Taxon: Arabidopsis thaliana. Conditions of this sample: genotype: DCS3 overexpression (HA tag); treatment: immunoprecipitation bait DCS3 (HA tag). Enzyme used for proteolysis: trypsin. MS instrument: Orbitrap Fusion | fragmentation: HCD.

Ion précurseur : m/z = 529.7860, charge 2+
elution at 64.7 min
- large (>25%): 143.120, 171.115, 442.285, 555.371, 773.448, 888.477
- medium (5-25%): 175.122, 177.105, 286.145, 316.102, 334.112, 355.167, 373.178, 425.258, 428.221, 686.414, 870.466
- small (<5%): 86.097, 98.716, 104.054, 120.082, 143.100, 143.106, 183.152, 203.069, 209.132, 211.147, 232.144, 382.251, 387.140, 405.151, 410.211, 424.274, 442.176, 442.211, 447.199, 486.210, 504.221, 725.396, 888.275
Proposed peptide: VTMDGIPIGR (95%)
Modifications: none | Elemental formula: C45H79N13O14S | Calculated mass: 1057.5590 Da | Matched intensity: 35% | Backbone bonds with an ion: 5 of 9 | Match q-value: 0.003 | Order not shown by the fragments: V1-D4, P7-I8
Labelled peaks:
* 86.097 = imm. L/I
* 104.054 = imm. M
* 175.122 = y(1)+
* 232.144 = y(2)+
* 286.145 = internal-DGI
* 405.151 = internal-TMDG
* 424.274 = y(4)-H2O+
* 425.258 = y(4)-NH3+
* 442.285 = y(4)+
* 447.199 = b(4)+
* 486.210 = b(5)-H2O+
* 504.221 = b(5)+
* 555.371 = y(5)+